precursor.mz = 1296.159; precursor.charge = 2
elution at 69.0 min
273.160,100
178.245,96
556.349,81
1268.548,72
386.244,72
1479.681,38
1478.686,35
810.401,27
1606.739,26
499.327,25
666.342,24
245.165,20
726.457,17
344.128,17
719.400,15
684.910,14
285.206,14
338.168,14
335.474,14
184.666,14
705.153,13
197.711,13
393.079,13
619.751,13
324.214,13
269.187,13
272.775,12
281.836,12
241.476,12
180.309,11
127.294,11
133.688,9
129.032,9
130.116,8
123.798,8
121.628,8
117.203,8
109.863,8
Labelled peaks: b2 273.160, b5 556.349, y11 1268.548, b3 386.244, y13 13C 1479.681, y13 1478.686, y7 810.401, y15 1606.739, b4 499.327, y5 666.342, a2 245.165, b7 726.457, internal PMD 344.128
Suggested sequence: [+26.0157]-VFILGIGSTAGAPIPMDDGSYLQDK
Certainty: 0.40
Neutral mass: 2590.303 Da

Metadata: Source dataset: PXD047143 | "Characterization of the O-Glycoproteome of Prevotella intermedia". organism=Prevotella intermedia ATCC 25611 = DSM 20706. Experimental condition: strain: ATCC 25611. Enzyme: trypsin. Instrument used: Orbitrap Fusion Lumos.